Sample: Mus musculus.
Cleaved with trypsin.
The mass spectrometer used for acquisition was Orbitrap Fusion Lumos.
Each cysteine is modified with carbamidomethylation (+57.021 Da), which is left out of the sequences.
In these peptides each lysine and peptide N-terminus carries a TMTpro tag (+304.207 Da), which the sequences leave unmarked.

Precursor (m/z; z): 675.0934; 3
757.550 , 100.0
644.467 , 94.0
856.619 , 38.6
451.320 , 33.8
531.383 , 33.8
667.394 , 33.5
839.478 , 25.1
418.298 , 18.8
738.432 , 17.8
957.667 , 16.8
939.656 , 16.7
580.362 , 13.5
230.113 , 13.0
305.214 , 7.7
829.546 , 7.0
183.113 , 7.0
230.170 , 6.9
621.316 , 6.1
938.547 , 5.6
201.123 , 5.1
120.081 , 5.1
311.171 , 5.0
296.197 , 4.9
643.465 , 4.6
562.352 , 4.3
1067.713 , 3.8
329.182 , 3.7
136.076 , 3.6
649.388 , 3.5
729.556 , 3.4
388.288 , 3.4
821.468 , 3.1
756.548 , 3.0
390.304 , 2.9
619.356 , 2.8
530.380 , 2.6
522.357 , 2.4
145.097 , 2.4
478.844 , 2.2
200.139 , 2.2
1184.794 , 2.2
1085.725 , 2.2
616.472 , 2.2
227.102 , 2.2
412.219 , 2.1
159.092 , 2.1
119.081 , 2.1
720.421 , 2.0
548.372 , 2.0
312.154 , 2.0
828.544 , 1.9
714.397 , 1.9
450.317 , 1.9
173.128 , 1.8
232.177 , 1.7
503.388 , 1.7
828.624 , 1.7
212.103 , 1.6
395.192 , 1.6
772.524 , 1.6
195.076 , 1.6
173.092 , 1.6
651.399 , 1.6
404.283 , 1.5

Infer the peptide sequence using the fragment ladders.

The neutral mass of the precursor (m/z 675.0934, 3+) is 2022.258 Da.

Series: y; read from: C-terminus; start: water plus a proton (19.018):
y1 451.320: +432.302 = K(+304.21)
y2 580.362: +129.042 = E
y3 667.394: +87.032 = S
y4 738.432: +71.038 = A
y5 839.478: +101.046 = T
y6 938.547: +99.069 = V
Subtract the last y ion from the whole peptide (MH+): 1084.72 = a stretch of undetermined residues

Here is the b series, read from the N-terminus and starting from a proton (1.007):
b1 418.298: +417.291 = L/I with the terminal +304.21
b2 531.383: +113.085 = L/I
b3 644.467: +113.084 = L/I
b4 757.550: +113.083 = L/I
b5 856.619: +99.069 = V
b6 957.667: +101.048 = T
b7 1085.725: +128.058 = Q
b8 1184.794: +99.069 = V

Result: LILLVTQVTASEK, 2022.259 Da (calculated). The masses do not tell L from I, so that choice is not read from the ladders.

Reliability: 99%
Peaks accounted for: {"451.320": "y1", "580.362": "y2", "667.394": "y3", "738.432": "y4", "839.478": "y5", "938.547": "y6", "418.298": "b1", "531.383": "b2", "644.467": "b3", "757.550": "b4", "856.619": "b5", "957.667": "b6", "1085.725": "b7", "1184.794": "b8", "562.352": "y2-H2O", "649.388": "y3-H2O", "720.421": "y4-H2O", "821.468": "y5-H2O", "939.656": "b6-H2O", "1067.713": "b7-H2O", "390.304": "a1", "503.388": "a2", "616.472": "a3", "729.556": "a4", "828.624": "a5", "145.097": "internal TA-CO", "173.092": "internal TA", "173.128": "internal VT-CO", "183.113": "internal VT-H2O", "201.123": "internal VT", "212.103": "internal TQ-H2O", "230.113": "internal TQ", "311.171": "internal VTQ-H2O", "329.182": "internal VTQ", "305.214": "intact tag"}